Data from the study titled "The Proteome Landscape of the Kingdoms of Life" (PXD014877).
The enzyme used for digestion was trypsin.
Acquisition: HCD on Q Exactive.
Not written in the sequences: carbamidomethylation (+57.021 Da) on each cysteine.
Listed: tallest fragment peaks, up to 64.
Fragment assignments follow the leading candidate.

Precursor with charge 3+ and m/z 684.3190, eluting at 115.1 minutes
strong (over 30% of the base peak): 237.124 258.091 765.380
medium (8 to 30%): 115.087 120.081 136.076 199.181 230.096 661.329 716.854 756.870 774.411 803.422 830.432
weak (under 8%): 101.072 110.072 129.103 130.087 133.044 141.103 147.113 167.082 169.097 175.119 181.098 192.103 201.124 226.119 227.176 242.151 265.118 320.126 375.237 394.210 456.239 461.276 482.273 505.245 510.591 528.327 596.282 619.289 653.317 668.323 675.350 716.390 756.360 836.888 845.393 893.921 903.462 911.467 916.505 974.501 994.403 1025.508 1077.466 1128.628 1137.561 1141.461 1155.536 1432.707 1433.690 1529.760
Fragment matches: 765.380 y13^2, 237.124 a2, 258.091 internal PC, 230.096 internal PC-CO, 136.076 Imm-Y, 716.854 y12^2, 661.329 y6, 120.081 Imm-F, 756.870 y13-NH3^2, 774.411 y7, 110.072 Imm-H, 845.393 y14^2, 596.282 y15^3, 1529.760 y13, 265.118 b2, 175.119 y1, 375.237 y3, 893.921 y15^2, 1432.707 y12, 668.323 y11^2, 1025.508 y9, 911.467 y8, 201.124 internal VT, 133.044 Imm-C(cam), 619.289 internal PPYFN, 505.245 internal PPYF, 836.888 y14-NH3^2, 456.239 y8^2
Best candidate: TYPCPPYFNHLGNDVTR
Probability correct: 99%
Modified residues: only the fixed ones
Chemical formula: C92H131N25O27S
Mass error: -0.7 ppm
Bonds covered: 11 of 16
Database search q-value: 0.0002
From protein: DNA-directed RNA polymerase (POLRMT, E1BZ13)
Organism: Gallus gallus
Precursor neutral mass: 2049.935 Da
Stretches of unproven order: T1-Y2, Y7-F8, G12-D14, V15-T16